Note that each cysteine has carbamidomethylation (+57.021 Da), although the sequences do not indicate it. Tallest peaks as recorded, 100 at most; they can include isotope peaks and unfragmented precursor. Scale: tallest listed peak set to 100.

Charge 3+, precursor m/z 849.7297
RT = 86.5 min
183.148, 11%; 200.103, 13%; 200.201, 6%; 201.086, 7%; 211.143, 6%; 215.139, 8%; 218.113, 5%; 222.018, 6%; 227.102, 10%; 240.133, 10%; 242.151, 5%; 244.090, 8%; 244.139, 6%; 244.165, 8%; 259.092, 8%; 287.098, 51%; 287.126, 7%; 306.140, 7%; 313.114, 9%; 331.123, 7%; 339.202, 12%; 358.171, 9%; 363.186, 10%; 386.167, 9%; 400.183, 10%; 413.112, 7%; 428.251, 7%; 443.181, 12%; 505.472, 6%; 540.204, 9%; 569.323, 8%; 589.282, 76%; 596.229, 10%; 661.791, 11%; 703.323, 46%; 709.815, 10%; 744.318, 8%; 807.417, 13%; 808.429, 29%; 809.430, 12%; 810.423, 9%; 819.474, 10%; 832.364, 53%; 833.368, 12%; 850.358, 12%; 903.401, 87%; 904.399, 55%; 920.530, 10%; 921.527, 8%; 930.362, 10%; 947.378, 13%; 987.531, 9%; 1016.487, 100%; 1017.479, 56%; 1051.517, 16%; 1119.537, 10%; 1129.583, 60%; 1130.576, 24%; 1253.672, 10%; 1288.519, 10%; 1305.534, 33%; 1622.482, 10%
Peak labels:
  201.086 int. AE
  227.102 int. PE
  242.151 int. QI
  244.090 int. NE
  287.098 b3
  358.171 a4
  363.186 y3
  386.167 b4
  443.181 b5
  540.204 b6-NH3
  589.282 y5
  703.323 y6
  832.364 y7
  833.368 y7 13C
  903.401 y8
  904.399 y8 13C
  930.362 b9-NH3
  947.378 b9
  1016.487 y9
  1129.583 y10
  1288.519 b12-NH3
  1305.534 b12
Best match: DGNVGNFNETEQILLAENPESEK (prob. 0.99)
Elemental formula: C107H167N29O43
Bond coverage: 12 of 22
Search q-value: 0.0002
Organism: Saccharomyces cerevisiae
Order not fixed by the main ion series: D1-N3, N6-E9, T10-Q12, P19-E20, S21-K23

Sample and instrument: The sample originates from Saccharomyces cerevisiae. Recorded for this sample: strain: S288c (ATCC 204508); material: tryptic digest of whole cells with spiked-in protein digests; spike-in mixture: sample 1. Enzyme used for proteolysis: trypsin. Instrument = Q Exactive; fragmentation = HCD.